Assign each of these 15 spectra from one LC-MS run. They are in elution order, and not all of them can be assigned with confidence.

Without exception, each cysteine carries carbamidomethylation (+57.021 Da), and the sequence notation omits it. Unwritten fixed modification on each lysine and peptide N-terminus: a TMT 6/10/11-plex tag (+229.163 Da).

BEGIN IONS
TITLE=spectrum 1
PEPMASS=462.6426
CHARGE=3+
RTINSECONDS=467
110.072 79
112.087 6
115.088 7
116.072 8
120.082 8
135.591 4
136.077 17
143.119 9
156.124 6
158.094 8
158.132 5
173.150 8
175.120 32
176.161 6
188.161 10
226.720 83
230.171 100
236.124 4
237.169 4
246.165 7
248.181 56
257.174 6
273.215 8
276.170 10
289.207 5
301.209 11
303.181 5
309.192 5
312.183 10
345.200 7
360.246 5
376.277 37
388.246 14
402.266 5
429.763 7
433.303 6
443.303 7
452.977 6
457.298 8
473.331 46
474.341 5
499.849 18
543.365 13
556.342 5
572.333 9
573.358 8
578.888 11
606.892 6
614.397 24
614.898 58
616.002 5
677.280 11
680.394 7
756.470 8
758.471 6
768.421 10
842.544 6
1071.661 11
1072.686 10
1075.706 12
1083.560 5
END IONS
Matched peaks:
m/z 230.171: intact tag
m/z 237.169: y2++
m/z 273.215: a1
m/z 301.209: b1
m/z 360.246: a2
m/z 376.277: y1
m/z 388.246: b2
m/z 457.298: b5++
m/z 473.331: y2
m/z 474.341: y2 M+1
m/z 499.849: y5++
m/z 543.365: y6++
m/z 556.342: b4
Ranked matches:
  ASPAKPK, 0.80
  other, 0.20

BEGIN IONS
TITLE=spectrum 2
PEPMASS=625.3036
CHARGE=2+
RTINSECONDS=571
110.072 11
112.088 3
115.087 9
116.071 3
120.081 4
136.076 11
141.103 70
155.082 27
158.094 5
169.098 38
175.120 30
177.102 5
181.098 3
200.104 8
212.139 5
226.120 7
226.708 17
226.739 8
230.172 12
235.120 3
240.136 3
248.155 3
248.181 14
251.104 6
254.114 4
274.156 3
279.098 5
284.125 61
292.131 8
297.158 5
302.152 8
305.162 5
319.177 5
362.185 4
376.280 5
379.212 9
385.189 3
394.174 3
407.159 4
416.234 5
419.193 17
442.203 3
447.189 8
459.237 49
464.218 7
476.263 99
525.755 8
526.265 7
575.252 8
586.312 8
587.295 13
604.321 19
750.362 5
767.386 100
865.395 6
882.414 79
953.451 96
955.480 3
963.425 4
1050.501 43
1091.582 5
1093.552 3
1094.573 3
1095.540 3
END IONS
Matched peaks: none
Ranked matches: no peptide assigned

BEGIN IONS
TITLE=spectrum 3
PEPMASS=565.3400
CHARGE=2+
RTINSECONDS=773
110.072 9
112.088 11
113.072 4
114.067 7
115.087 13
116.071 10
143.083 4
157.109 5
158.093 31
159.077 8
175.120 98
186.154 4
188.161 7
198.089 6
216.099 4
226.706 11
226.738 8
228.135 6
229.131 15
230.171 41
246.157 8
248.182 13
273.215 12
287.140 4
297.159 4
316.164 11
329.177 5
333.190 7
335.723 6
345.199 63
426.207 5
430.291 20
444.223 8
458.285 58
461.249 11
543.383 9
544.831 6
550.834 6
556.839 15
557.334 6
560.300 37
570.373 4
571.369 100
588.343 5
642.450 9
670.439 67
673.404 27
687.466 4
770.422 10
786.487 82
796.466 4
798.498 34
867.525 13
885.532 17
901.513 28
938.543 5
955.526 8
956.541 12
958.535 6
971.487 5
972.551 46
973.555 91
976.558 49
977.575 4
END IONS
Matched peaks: none
Ranked matches: not identified

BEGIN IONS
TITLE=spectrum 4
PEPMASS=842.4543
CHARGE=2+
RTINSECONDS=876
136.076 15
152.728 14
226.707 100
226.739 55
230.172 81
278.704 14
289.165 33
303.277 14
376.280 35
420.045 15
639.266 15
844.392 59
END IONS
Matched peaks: none
Ranked matches: no confident match

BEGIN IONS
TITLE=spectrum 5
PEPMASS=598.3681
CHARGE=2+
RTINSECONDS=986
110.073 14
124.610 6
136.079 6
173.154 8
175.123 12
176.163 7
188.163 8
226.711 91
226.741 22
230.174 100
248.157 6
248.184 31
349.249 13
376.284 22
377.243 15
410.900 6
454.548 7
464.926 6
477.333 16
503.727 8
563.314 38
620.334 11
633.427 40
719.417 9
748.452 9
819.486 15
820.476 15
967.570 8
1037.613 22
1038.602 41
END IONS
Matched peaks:
m/z 230.174: intact tag
m/z 349.249: a1
m/z 376.284: y1
m/z 377.243: b1
m/z 477.333: y2
m/z 563.314: b3
m/z 620.334: b4
m/z 633.427: y4
m/z 719.417: b5
m/z 748.452: y5
m/z 819.486: y6
m/z 820.476: y6 M+1
Ranked matches:
  FADGVTK, 0.95
Cleavages seen: 6 of 6

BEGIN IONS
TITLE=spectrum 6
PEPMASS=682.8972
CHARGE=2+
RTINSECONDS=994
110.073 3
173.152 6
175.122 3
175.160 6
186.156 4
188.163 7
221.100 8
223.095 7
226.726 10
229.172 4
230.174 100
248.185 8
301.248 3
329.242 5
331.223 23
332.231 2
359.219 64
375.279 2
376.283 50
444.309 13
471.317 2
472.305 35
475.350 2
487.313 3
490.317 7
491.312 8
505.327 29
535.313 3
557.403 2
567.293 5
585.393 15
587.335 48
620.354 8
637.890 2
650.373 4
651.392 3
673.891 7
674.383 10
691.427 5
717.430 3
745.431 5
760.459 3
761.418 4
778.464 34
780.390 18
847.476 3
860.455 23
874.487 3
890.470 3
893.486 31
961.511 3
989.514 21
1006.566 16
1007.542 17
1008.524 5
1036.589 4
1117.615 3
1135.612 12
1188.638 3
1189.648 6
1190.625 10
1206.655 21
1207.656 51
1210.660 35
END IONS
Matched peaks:
m/z 230.174: intact tag
m/z 331.223: a1
m/z 332.231: a1 M+1
m/z 359.219: b1
m/z 376.283: y1
m/z 444.309: a2
m/z 472.305: b2
m/z 487.313: y2-H2O
m/z 505.327: y2
m/z 557.403: a3
m/z 585.393: b3
m/z 620.354: y3
m/z 673.891: precursor-H2O++
m/z 674.383: precursor-NH3++
m/z 717.430: a4
m/z 745.431: b4
m/z 780.390: y4
m/z 860.455: b5
m/z 893.486: y5
m/z 1006.566: y6
Ranked matches:
  EILCDEK, 0.90
Cleavages seen: 6 of 6

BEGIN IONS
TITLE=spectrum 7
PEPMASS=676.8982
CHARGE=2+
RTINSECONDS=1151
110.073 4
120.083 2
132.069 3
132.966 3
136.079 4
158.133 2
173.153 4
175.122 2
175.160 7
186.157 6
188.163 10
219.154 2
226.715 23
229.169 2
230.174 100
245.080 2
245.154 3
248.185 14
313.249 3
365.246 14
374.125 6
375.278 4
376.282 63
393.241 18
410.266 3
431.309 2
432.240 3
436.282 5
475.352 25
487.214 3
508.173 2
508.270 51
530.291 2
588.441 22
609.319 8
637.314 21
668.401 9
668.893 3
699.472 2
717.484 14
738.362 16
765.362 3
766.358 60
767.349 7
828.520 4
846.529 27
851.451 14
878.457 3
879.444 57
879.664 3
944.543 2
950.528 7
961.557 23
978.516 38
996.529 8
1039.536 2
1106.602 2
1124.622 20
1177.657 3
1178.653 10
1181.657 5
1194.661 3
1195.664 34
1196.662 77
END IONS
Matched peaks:
m/z 136.079: immonium Y
m/z 230.174: intact tag
m/z 365.246: a1
m/z 376.282: y1
m/z 393.241: b1
m/z 475.352: y2
m/z 588.441: y3
m/z 699.472: y4-H2O
m/z 717.484: y4
m/z 828.520: y5-H2O
m/z 846.529: y5
m/z 878.457: b5
Ranked matches:
  YNEELVK, 0.95
Cleavages seen: 6 of 6

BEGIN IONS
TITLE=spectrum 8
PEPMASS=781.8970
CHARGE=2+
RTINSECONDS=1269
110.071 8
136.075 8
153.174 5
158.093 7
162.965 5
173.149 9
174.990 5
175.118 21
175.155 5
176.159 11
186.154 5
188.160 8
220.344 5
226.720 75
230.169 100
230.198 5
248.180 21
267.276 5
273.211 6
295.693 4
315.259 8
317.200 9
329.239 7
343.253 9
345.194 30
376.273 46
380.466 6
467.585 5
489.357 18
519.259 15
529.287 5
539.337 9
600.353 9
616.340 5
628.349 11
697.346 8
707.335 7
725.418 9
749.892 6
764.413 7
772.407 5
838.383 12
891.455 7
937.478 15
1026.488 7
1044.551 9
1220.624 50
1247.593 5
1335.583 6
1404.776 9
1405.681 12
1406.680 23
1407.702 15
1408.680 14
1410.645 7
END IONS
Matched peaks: none
Ranked matches: unknown

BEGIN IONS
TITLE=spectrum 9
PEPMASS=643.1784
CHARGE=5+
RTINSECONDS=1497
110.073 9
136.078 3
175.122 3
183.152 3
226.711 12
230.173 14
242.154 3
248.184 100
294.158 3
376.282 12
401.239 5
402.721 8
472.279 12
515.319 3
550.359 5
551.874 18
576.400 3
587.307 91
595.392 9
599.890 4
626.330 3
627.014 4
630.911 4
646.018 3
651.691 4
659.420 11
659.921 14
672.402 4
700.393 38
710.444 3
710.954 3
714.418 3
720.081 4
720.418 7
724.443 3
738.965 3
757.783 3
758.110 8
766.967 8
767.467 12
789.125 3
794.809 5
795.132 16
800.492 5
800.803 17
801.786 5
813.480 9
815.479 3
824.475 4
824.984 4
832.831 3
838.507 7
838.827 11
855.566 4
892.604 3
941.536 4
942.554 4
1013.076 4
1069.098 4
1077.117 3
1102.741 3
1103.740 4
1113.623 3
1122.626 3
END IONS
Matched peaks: none
Ranked matches: no reliable match

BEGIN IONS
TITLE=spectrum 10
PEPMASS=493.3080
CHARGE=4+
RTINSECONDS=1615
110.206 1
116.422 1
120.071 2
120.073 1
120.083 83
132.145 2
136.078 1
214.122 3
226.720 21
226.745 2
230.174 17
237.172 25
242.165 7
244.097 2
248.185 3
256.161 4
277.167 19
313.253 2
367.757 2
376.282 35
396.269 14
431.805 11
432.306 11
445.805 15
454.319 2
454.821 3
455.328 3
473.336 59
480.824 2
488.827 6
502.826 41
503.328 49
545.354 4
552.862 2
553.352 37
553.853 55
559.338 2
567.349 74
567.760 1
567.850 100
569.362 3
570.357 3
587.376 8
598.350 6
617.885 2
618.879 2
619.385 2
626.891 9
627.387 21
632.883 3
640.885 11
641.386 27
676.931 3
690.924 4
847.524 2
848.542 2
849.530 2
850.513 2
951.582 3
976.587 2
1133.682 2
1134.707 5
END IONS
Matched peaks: none
Ranked matches: no reliable match

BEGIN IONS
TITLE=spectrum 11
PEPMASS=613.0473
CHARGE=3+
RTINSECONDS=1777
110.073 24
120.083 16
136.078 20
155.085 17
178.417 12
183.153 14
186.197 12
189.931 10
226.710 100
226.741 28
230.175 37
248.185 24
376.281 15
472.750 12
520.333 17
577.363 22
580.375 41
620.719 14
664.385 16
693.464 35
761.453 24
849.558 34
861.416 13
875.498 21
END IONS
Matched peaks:
m/z 230.175: intact tag
m/z 376.281: y1
m/z 520.333: y3
m/z 577.363: y4
m/z 580.375: b4
m/z 664.385: y5
m/z 693.464: b5
m/z 761.453: y6
m/z 849.558: b7
m/z 875.498: y8
Ranked matches:
  GPPVIVGIGGPSGSGK, 0.99
Cleavages seen: 9 of 15

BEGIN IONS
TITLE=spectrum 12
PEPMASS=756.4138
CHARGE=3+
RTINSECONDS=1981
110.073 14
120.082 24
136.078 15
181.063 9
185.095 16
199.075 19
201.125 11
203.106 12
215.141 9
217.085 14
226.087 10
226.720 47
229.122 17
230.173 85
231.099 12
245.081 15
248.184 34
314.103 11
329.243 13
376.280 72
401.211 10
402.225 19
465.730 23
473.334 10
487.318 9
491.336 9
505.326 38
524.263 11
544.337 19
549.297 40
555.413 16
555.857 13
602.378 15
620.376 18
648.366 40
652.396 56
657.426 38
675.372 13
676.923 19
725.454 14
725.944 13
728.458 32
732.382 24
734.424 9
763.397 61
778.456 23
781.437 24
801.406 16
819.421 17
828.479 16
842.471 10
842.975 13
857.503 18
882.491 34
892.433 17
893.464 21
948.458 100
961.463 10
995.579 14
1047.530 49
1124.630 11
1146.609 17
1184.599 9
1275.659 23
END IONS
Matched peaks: none
Ranked matches: no peptide assigned

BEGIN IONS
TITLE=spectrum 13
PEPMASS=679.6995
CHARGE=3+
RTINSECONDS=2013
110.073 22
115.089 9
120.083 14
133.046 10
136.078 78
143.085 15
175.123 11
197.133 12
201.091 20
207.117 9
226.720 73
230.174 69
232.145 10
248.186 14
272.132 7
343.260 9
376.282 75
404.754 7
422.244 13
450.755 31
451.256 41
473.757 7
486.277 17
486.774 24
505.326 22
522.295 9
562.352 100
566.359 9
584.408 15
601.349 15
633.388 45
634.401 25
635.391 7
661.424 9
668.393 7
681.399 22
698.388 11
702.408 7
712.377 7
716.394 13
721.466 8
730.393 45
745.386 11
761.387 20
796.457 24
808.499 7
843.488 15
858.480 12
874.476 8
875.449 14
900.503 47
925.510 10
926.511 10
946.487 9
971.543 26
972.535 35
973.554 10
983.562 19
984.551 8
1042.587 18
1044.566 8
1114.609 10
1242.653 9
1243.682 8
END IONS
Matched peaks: none
Ranked matches: unknown

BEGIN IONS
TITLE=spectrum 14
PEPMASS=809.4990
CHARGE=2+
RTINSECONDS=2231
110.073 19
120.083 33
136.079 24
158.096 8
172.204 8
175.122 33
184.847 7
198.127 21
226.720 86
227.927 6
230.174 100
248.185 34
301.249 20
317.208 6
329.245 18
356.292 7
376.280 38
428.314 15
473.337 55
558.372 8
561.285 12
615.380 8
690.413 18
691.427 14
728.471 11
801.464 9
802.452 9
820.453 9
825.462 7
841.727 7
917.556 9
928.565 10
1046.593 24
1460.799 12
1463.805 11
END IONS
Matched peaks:
m/z 120.083: immonium F
m/z 230.174: intact tag
m/z 301.249: a1
m/z 329.245: b1
m/z 376.280: y1
m/z 428.314: b2
m/z 473.337: y2
m/z 690.413: b4
m/z 691.427: b4 M+1
m/z 917.556: b6
m/z 1046.593: b7
Ranked matches:
  VVFDLNEVPK, 0.98
Cleavages seen: 7 of 9

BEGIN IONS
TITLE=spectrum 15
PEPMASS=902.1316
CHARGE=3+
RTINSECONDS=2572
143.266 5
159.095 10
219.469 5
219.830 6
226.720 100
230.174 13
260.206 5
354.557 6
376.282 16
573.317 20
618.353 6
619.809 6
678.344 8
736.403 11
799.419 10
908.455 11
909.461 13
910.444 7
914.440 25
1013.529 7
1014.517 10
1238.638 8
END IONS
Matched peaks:
m/z 230.174: intact tag
m/z 376.282: y1
m/z 573.317: b3
m/z 736.403: y4
m/z 799.419: b5
m/z 908.455: y6
m/z 914.440: b6
m/z 1013.529: b7
Ranked matches:
  LDDPEDVQNVISEIGDACEK, 0.90
Cleavages seen: 7 of 19

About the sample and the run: Source species: Arabidopsis thaliana. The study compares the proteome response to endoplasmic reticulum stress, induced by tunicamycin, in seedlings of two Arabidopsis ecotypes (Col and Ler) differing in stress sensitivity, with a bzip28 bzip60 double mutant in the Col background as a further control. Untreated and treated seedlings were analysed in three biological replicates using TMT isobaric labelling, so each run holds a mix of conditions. Experimental condition: material: whole seedlings. The digesting enzyme was trypsin. Fragmentation was carried out by HCD, with Q Exactive as the instrument.